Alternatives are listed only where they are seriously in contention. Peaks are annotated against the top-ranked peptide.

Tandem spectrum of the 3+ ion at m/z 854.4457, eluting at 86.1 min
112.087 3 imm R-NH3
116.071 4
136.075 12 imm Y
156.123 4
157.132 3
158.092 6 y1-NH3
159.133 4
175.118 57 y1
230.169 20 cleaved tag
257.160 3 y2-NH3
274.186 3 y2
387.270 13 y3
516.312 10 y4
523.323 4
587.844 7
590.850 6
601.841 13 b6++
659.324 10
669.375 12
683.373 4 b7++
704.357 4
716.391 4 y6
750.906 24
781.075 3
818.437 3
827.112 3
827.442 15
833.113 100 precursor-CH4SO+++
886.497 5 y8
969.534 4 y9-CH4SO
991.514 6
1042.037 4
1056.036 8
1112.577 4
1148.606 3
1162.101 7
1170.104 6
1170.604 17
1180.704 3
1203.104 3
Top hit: (+229.16)-TK(+229.16)YSLEYYM(+15.99)GLAEELVR, carrying a sodium ion in place of a proton (+21.982 Da) at an undetermined site, probable

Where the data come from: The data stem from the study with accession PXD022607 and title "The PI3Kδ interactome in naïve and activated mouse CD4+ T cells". The sample was prepared from Mus musculus. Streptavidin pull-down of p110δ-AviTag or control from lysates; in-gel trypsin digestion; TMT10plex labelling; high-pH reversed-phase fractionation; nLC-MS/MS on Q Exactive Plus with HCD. Sample conditions: material: CD4+ T cell blasts; extract: streptavidin affinity purification; mixed: p110δ-AviTag vs control pull-down, unstimulated vs TCR-stimulated. For digestion, trypsin was used. The fragmentation method was HCD, and the measurements were made on Q Exactive Plus.